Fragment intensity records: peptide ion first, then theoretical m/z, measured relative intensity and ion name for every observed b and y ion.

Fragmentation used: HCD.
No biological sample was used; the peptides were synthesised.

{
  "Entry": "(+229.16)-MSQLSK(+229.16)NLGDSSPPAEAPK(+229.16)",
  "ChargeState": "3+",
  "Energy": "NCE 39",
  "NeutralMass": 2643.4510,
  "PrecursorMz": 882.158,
  "mzs": [237.168, 361.211, 376.276, 421.253, 448.243, 469.779, 473.328, 544.366, 567.341, 576.301, 624.363, 673.408, 680.905, 689.385, 709.416, 744.445, 766.929, 776.417, 810.445, 841.498, 853.961, 902.487, 938.551, 978.544, 986.532, 1025.583, 1051.054, 1086.572, 1112.615, 1133.675, 1247.718, 1284.663, 1532.851, 1706.915],
  "intensities": [0.02, 0.14, 0.19, 0.07, 0.07, 0.33, 1.00, 0.26, 0.07, 0.11, 0.15, 0.08, 0.06, 0.07, 0.05, 0.06, 0.35, 0.04, 0.11, 0.15, 0.12, 0.01, 0.18, 0.02, 0.02, 0.02, 0.03, 0.01, 0.04, 0.02, 0.02, 0.02, 0.02, 0.01],
  "ion": ["y2++", "b1", "y1", "y6++", "b2", "y7++", "y2", "y3", "b6++", "b3", "b7++", "y4", "b8++", "b4", "b9++", "y5", "b10++", "b5", "b11++", "y6", "b12++", "b13++", "y7", "y15++", "b15++", "y8", "b16++", "b17++", "y9", "b6", "b7", "y11", "b10", "b12"]
}

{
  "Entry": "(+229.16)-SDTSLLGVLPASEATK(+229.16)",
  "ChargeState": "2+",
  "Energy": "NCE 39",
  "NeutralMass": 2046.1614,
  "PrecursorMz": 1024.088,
  "mzs": [317.202, 376.276, 432.229, 477.323, 533.277, 548.361, 620.309, 677.403, 733.393, 764.435, 835.472, 846.477, 903.498, 932.525, 1002.567, 1045.609, 1115.651, 1144.677, 1201.699, 1314.783],
  "intensities": [0.11, 0.39, 0.46, 0.29, 0.21, 0.35, 0.59, 0.11, 0.56, 0.18, 0.05, 0.38, 0.81, 1.00, 0.55, 0.25, 0.27, 0.07, 0.23, 0.10],
  "ion": ["b1", "y1", "b2", "y2", "b3", "y3", "b4", "y4", "b5", "y5", "y6", "b6", "b7", "y7", "b8", "y8", "b9", "y9", "y10", "y11"]
}

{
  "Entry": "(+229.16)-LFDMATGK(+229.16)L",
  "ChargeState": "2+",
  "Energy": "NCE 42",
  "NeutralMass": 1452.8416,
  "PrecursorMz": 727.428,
  "mzs": [343.254, 489.360, 490.323, 546.381, 605.350, 647.429, 661.881, 718.466, 736.390, 807.427, 849.507, 908.475, 964.534, 965.496, 1111.602],
  "intensities": [0.67, 0.11, 0.20, 0.26, 1.00, 0.27, 0.04, 0.16, 0.27, 0.19, 0.21, 0.07, 0.08, 0.06, 0.13],
  "ion": ["b1", "y2", "b2", "y3", "b3", "y4", "b8++", "y5", "b4", "b5", "y6", "b6", "y7", "b7", "y8"]
}

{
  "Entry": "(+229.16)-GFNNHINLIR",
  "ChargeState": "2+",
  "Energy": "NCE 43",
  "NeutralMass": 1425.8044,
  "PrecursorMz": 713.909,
  "mzs": [175.119, 287.192, 288.203, 400.206, 401.287, 434.260, 456.748, 513.770, 515.330, 548.303, 570.312, 570.817, 628.414, 662.346, 765.473, 799.405, 879.516, 912.489, 993.559, 1026.532, 1139.616, 1140.627],
  "intensities": [0.60, 0.22, 0.09, 0.62, 0.09, 0.12, 0.17, 0.40, 0.16, 0.24, 0.04, 0.02, 0.10, 1.00, 0.10, 0.32, 0.07, 0.06, 0.04, 0.08, 0.02, 0.03],
  "ion": ["y1", "b1", "y2", "b5++", "y3", "b2", "b6++", "b7++", "y4", "b3", "b8++", "y9++", "y5", "b4", "y6", "b5", "y7", "b6", "y8", "b7", "b8", "y9"]
}

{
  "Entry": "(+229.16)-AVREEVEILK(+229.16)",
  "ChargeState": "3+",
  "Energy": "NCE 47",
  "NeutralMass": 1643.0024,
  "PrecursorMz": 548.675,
  "mzs": [245.184, 278.692, 301.207, 343.213, 376.276, 400.276, 407.735, 457.269, 489.360, 521.790, 556.377, 578.332, 602.444, 634.874, 685.419, 731.486, 814.462, 830.555, 913.530, 959.597, 1042.573, 1088.640, 1155.657],
  "intensities": [0.01, 0.24, 0.42, 0.09, 1.00, 0.44, 0.49, 0.14, 0.80, 0.82, 0.05, 0.09, 0.29, 0.03, 0.02, 0.17, 0.13, 0.08, 0.06, 0.04, 0.36, 0.02, 0.05],
  "ion": ["y2++", "b3++", "b1", "b4++", "y1", "b2", "b5++", "b6++", "y2", "b7++", "b3", "b8++", "y3", "b9++", "b4", "y4", "b5", "y5", "b6", "y6", "b7", "y7", "b8"]
}

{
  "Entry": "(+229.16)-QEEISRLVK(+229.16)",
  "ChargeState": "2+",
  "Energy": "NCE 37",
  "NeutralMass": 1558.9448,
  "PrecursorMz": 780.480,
  "mzs": [358.229, 372.768, 376.276, 416.284, 472.826, 475.344, 486.769, 487.271, 537.348, 543.311, 588.428, 592.845, 616.314, 729.398, 744.529, 816.430, 831.561, 944.645, 972.531, 1073.688, 1085.615, 1184.684, 1202.731],
  "intensities": [0.53, 0.03, 1.00, 0.04, 0.24, 0.32, 0.27, 0.50, 0.34, 0.13, 0.39, 0.19, 0.67, 0.33, 0.06, 0.14, 0.18, 0.24, 0.22, 0.24, 0.09, 0.24, 0.60],
  "ion": ["b1", "y4++", "y1", "y5++", "y6++", "y2", "b6++", "b2", "y7++", "b7++", "y3", "b8++", "b3", "b4", "y4", "b5", "y5", "y6", "b6", "y7", "b7", "b8", "y8"]
}

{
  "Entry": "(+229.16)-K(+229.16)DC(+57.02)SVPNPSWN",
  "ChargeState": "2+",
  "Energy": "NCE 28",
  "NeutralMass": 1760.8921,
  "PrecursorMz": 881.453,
  "mzs": [133.061, 319.140, 406.172, 503.225, 524.797, 573.323, 587.428, 617.268, 630.345, 678.871, 702.455, 714.321, 722.387, 813.389, 815.427, 862.486, 949.518, 1048.586, 1060.452, 1145.639, 1259.682, 1443.767],
  "intensities": [0.01, 0.16, 0.02, 0.69, 0.28, 0.07, 0.05, 0.03, 0.71, 0.17, 0.17, 0.67, 0.98, 0.03, 0.46, 0.03, 0.11, 1.00, 0.03, 0.02, 0.50, 0.05],
  "ion": ["y1", "y2", "y3", "y4", "b5++", "b6++", "b1", "y5", "b7++", "b8++", "b2", "y6", "b9++", "y7", "b10++", "b3", "b4", "b5", "y9", "b6", "b7", "b9"]
}